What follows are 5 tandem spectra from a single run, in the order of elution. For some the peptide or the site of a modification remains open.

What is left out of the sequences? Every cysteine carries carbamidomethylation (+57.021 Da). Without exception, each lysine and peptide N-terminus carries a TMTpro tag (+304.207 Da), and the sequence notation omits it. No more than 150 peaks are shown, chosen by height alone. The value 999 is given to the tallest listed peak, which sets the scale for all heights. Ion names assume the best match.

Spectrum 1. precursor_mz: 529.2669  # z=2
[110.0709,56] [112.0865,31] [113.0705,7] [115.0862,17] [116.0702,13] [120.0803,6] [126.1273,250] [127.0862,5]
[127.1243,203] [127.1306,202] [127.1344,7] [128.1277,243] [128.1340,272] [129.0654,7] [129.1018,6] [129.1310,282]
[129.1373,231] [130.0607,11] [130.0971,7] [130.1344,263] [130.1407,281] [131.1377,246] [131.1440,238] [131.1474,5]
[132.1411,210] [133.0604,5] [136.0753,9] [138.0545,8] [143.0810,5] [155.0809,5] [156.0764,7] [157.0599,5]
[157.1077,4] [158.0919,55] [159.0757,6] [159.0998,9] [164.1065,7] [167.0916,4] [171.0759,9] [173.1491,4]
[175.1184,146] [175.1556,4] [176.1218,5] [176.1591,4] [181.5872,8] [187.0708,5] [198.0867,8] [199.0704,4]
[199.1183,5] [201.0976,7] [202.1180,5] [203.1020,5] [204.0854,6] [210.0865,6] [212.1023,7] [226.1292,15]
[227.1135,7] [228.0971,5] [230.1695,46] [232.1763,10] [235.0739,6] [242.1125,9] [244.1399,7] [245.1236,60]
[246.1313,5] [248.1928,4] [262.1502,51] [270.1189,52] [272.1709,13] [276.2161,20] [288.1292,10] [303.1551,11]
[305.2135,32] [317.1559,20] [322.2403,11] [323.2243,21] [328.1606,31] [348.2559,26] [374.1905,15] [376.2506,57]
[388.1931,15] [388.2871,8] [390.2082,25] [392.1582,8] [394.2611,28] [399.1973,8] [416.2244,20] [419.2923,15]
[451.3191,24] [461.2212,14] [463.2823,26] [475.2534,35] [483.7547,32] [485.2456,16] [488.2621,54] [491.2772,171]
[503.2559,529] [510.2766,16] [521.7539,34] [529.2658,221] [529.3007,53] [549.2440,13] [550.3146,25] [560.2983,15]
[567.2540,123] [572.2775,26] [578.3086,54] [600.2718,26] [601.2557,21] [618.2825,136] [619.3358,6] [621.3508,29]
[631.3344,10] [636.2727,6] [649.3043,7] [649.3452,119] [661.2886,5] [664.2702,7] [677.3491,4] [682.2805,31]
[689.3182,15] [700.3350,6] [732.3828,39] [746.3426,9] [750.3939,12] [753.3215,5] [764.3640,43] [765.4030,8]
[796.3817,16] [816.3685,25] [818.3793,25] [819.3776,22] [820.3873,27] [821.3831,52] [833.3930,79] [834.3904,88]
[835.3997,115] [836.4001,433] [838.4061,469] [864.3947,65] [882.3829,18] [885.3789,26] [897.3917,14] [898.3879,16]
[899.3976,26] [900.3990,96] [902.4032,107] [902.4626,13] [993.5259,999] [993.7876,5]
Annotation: [(175.1184, "y1 +R"), (262.1502, "y2 +S"), (567.2540, "y5 +SAM(+15.99)"), (682.2805, "y6 +N(+0.98)"), (376.2506, "b1 +A"), (491.2772, "b2 +N(+0.98)"), (578.3086, "b3 +S"), (649.3452, "b4 +A"), (796.3817, "b5 +M(+15.99)"), (157.1077, "y1-H2O"), (158.0919, "y1-NH3"), (244.1399, "y2-H2O"), (245.1236, "y2-NH3"), (392.1582, "y3-NH3"), (416.2244, "y4-CH4SO"), (503.2559, "y5-CH4SO"), (549.2440, "y5-H2O"), (618.2825, "y6-CH4SO"), (664.2702, "y6-H2O"), (560.2983, "b3-H2O"), (631.3344, "b4-H2O"), (732.3828, "b5-CH4SO"), (348.2559, "a1"), (463.2823, "a2"), (550.3146, "a3"), (621.3508, "a4"), (529.2658, "precursor^2+"), (112.0865, "R-NH3 immonium"), (305.2135, "tag ion"), (126.1273, "tag reporter"), (127.1243, "tag reporter"), (127.1306, "tag reporter"), (127.1344, "tag reporter"), (128.1277, "tag reporter"), (128.1340, "tag reporter"), (129.1310, "tag reporter"), (129.1373, "tag reporter"), (130.1344, "tag reporter"), (130.1407, "tag reporter"), (131.1377, "tag reporter"), (131.1440, "tag reporter"), (131.1474, "tag reporter"), (132.1411, "tag reporter"), (176.1218, "y1 M+1")]
Matches:
1. AN(+0.98)SAM(+15.99)SR	99%

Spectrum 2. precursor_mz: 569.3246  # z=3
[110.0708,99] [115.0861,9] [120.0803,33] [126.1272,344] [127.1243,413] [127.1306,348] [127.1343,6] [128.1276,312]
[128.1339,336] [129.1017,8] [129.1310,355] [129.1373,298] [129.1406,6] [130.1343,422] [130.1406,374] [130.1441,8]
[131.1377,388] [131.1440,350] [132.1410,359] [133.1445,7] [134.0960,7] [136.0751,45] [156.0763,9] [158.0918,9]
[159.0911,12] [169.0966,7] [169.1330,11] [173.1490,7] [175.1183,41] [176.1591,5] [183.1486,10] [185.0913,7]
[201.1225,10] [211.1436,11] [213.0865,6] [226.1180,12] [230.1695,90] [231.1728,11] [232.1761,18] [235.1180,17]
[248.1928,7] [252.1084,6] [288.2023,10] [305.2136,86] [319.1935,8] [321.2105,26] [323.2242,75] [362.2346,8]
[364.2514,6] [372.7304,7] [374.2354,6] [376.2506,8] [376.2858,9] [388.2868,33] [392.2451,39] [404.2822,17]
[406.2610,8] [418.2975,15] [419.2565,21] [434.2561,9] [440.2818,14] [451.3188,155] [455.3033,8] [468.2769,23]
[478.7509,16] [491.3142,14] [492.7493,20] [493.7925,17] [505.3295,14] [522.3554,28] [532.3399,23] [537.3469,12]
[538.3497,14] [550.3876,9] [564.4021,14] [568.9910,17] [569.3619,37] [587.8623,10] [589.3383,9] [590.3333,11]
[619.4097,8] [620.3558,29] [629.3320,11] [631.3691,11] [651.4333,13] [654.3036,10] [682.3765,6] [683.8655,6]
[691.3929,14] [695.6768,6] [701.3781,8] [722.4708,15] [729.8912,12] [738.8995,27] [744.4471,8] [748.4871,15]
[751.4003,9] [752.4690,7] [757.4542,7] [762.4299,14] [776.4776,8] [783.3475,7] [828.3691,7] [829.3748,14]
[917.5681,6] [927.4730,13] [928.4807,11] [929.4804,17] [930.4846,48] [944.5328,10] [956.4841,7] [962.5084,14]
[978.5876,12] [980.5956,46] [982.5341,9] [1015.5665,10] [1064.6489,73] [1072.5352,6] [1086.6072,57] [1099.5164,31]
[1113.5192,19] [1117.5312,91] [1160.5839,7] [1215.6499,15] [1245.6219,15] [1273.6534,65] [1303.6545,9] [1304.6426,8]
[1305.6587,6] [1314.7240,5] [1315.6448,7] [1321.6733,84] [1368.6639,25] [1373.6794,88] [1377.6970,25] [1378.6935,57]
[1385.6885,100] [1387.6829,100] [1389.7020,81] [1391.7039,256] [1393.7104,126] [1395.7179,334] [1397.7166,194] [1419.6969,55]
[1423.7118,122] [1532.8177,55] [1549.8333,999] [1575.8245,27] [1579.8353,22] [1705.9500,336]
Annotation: [(451.3188, "y1 +K"), (522.3554, "y2 +A"), (722.4708, "y4 +LS"), (944.5328, "y6 +AE(+21.98)"), (1015.5665, "y7 +A"), (1086.6072, "y8 +A"), (1215.6499, "y9 +E"), (1314.7240, "y10 +V"), (392.2451, "b1 +S"), (491.3142, "b2 +V"), (620.3558, "b3 +E"), (691.3929, "b4 +A"), (762.4299, "b5 +A"), (505.3295, "y2-NH3"), (364.2514, "a1"), (1705.9500, "precursor"), (305.2136, "tag ion"), (126.1272, "tag reporter"), (127.1243, "tag reporter"), (127.1306, "tag reporter"), (127.1343, "tag reporter"), (128.1276, "tag reporter"), (128.1339, "tag reporter"), (129.1310, "tag reporter"), (129.1373, "tag reporter"), (129.1406, "tag reporter"), (130.1343, "tag reporter"), (130.1406, "tag reporter"), (130.1441, "tag reporter"), (131.1377, "tag reporter"), (131.1440, "tag reporter"), (132.1410, "tag reporter"), (133.1445, "tag reporter")]
Matches:
1. SVEAAAELSAK with a sodium ion in place of a proton (+21.982 Da); the site is not settled	40%

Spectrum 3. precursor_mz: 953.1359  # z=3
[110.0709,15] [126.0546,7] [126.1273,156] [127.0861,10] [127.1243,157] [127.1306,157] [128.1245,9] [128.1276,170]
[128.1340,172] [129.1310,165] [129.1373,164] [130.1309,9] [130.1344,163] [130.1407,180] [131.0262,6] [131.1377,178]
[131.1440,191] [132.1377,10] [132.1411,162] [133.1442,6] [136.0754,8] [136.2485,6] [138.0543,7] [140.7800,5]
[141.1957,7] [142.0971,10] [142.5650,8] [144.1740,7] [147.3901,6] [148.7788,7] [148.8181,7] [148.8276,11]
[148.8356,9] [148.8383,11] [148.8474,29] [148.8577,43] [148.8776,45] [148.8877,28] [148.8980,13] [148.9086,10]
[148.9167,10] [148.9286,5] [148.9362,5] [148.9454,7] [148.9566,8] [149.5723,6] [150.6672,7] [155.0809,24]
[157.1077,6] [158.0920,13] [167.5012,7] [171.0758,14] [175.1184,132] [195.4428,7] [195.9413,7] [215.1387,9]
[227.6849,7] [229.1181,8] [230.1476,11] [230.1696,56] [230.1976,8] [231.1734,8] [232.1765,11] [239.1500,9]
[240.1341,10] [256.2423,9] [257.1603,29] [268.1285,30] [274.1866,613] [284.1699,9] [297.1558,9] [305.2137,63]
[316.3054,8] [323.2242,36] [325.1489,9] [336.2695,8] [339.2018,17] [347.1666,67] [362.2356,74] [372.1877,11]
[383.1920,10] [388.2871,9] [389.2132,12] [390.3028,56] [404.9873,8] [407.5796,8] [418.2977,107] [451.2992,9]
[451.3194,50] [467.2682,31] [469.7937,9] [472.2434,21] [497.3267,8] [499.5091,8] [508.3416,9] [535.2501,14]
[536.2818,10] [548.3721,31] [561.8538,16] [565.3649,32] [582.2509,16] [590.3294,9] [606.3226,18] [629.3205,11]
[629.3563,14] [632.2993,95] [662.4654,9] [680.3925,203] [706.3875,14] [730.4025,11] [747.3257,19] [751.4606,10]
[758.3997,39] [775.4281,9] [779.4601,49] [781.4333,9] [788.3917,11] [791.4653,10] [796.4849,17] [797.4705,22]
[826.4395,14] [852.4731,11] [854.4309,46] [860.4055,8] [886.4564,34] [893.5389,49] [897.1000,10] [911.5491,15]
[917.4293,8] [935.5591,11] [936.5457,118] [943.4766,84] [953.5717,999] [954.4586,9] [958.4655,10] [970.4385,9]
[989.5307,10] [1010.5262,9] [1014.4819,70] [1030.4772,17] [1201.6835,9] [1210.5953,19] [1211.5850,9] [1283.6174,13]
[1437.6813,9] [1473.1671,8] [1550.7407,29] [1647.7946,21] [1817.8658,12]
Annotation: [(175.1184, "y1 +R"), (347.1666, "y3 +GD"), (632.2993, "y6 +GID"), (747.3257, "y7 +D"), (860.4055, "y8 +I"), (917.4293, "y9 +G"), (1014.4819, "y10 +P"), (1283.6174, "y13 +P(+15.99)GV"), (1437.6813, "y15 +GP"), (1550.7407, "y16 +P(+15.99)"), (1647.7946, "y17 +P"), (1817.8658, "y19 +P(+15.99)G"), (362.2356, "b1 +G"), (629.3563, "b4 +PP(+15.99)G"), (758.3997, "b5 +E"), (886.4564, "b6 +Q"), (943.4766, "b7 +G"), (1210.5953, "b10 +PP(+15.99)G"), (157.1077, "y1-H2O"), (158.0920, "y1-NH3"), (730.4025, "a5"), (268.1285, "PP(+15.99)G internal"), (325.1489, "GPP(+15.99)G internal"), (383.1920, "PGID internal"), (535.2501, "PP(+15.99)GPP(+15.99)G internal"), (582.2509, "PP(+15.99)GEQG internal"), (305.2137, "tag ion"), (126.1273, "tag reporter"), (127.1243, "tag reporter"), (127.1306, "tag reporter"), (128.1245, "tag reporter"), (128.1276, "tag reporter"), (128.1340, "tag reporter"), (129.1310, "tag reporter"), (129.1373, "tag reporter"), (130.1309, "tag reporter"), (130.1344, "tag reporter"), (130.1407, "tag reporter"), (131.1377, "tag reporter"), (131.1440, "tag reporter"), (132.1377, "tag reporter"), (132.1411, "tag reporter"), (133.1442, "tag reporter")]
Matches:
1. GPP(+15.99)GEQGPP(+15.99)GPP(+15.99)GPP(+15.99)GVPGIDGIDGDR	50%
2. GPP(+15.99)GEQGPP(+15.99)GPP(+15.99)GPPGVP(+15.99)GIDGIDGDR	15%
The doubt is over which residue is modified.

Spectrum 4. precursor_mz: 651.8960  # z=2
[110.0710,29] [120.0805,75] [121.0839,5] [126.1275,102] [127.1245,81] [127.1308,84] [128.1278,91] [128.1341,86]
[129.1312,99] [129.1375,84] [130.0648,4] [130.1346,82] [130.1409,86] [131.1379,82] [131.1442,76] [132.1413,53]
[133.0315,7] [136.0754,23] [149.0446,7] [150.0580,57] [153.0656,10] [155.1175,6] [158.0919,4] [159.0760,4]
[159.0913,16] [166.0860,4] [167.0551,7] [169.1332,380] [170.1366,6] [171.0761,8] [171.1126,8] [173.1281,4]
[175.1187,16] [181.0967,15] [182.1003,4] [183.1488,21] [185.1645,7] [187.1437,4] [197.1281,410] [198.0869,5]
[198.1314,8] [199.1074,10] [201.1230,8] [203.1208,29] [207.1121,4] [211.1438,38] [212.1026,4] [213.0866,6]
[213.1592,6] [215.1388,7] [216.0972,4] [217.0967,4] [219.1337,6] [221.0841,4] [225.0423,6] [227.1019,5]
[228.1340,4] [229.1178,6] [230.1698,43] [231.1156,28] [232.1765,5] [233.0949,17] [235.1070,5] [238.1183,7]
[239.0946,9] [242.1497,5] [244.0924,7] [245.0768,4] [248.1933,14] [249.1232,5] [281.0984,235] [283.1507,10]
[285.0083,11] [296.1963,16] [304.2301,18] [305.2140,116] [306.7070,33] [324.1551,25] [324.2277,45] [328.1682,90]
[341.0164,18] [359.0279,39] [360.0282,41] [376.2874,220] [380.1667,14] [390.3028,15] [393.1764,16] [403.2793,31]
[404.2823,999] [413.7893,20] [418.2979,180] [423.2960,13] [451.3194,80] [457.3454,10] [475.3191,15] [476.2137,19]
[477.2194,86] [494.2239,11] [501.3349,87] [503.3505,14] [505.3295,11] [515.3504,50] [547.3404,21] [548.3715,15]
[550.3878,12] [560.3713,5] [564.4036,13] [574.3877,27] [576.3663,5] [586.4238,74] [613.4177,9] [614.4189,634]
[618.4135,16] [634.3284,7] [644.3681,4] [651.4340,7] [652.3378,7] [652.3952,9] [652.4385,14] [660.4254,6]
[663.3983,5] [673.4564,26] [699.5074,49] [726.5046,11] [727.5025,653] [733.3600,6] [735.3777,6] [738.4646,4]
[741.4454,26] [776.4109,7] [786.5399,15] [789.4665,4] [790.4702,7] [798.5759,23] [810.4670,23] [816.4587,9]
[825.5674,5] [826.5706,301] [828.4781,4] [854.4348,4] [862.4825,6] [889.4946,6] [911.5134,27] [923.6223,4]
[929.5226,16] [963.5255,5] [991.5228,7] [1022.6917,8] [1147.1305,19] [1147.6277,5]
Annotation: [(150.0580, "y1 +M"), (281.0984, "y2 +M"), (380.1667, "y3 +V"), (477.2194, "y4 +P"), (404.2823, "b1 +V"), (501.3349, "b2 +P"), (614.4189, "b3 +I"), (727.5025, "b4 +I"), (826.5706, "b5 +V"), (923.6223, "b6 +P"), (1022.6917, "b7 +V"), (376.2874, "a1"), (586.4238, "a3"), (699.5074, "a4"), (798.5759, "a5"), (169.1332, "VP-CO internal"), (183.1488, "PI-CO internal"), (185.1645, "IV-CO internal"), (197.1281, "VP internal"), (203.1208, "VM-CO internal"), (211.1438, "PI internal"), (213.1592, "IV internal"), (231.1156, "VM internal"), (296.1963, "VPV internal"), (324.2277, "PII internal"), (328.1682, "PVM internal"), (423.2960, "PIIV internal"), (305.2140, "tag ion"), (126.1275, "tag reporter"), (127.1245, "tag reporter"), (127.1308, "tag reporter"), (128.1278, "tag reporter"), (128.1341, "tag reporter"), (129.1312, "tag reporter"), (129.1375, "tag reporter"), (130.1346, "tag reporter"), (130.1409, "tag reporter"), (131.1379, "tag reporter"), (131.1442, "tag reporter"), (132.1413, "tag reporter"), (170.1366, "VP-CO internal M+1"), (198.1314, "VP internal M+1")]
Matches:
1. VPIIVPVMM	99%

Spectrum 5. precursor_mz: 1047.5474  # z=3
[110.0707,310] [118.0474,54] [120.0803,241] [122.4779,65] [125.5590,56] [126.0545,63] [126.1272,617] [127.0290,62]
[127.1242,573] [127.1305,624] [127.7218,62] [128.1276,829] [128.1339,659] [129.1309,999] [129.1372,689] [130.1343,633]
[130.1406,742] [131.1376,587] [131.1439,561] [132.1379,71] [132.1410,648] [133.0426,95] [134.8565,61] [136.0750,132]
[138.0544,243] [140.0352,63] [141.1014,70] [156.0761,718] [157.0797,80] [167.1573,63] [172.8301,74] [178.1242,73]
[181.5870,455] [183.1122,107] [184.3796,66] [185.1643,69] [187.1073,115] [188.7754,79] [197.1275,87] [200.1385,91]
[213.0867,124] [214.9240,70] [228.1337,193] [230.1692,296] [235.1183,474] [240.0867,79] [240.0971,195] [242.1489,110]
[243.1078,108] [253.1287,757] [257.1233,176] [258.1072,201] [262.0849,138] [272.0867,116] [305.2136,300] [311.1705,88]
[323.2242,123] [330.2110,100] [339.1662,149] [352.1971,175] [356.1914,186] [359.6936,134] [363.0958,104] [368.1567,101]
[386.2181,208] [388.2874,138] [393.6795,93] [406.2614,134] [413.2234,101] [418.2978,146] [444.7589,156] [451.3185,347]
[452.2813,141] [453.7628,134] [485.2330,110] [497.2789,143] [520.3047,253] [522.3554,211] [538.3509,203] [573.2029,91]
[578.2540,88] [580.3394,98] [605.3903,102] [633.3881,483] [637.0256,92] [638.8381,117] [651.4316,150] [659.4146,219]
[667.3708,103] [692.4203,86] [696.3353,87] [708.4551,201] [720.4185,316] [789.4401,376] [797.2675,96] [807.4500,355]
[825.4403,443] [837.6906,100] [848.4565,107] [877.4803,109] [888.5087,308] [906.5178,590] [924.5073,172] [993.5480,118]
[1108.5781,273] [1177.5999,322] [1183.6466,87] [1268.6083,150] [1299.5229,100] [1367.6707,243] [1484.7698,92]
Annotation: [(156.0761, "y1 +H"), (253.1287, "y2 +P"), (352.1971, "y3 +V"), (406.2614, "b1 +T"), (520.3047, "b2 +N"), (633.3881, "b3 +L"), (720.4185, "b4 +S"), (807.4500, "b5 +S"), (906.5178, "b6 +V"), (993.5480, "b7 +S"), (1108.5781, "b8 +D"), (1268.6083, "b9 +C"), (1367.6707, "b10 +V"), (235.1183, "y2-H2O"), (789.4401, "b5-H2O"), (888.5087, "b6-H2O"), (605.3903, "a3"), (692.4203, "a4"), (356.1914, "VQQ internal"), (363.0958, "SDC internal"), (485.2330, "EQNI internal"), (110.0707, "H immonium"), (133.0426, "C(cam) immonium"), (305.2136, "tag ion"), (126.1272, "tag reporter"), (127.1242, "tag reporter"), (127.1305, "tag reporter"), (128.1276, "tag reporter"), (128.1339, "tag reporter"), (129.1309, "tag reporter"), (129.1372, "tag reporter"), (130.1343, "tag reporter"), (130.1406, "tag reporter"), (131.1376, "tag reporter"), (131.1439, "tag reporter"), (132.1379, "tag reporter"), (132.1410, "tag reporter"), (157.0797, "y1 M+1")]
Matches:
1. TNLSSVSDCVQQVVELLQEQNIVPH	99%

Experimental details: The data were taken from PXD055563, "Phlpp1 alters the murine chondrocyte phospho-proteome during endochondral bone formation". Source species: Mus musculus. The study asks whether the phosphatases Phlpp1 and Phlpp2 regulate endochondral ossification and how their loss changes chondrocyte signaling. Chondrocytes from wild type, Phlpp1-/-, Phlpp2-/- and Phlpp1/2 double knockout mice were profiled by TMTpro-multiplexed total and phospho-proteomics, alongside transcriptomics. Sample details: material: chondrocytes; extract: total protein (unenriched); fraction: 12. Digestion was done with trypsin. Instrument = Orbitrap Fusion Lumos.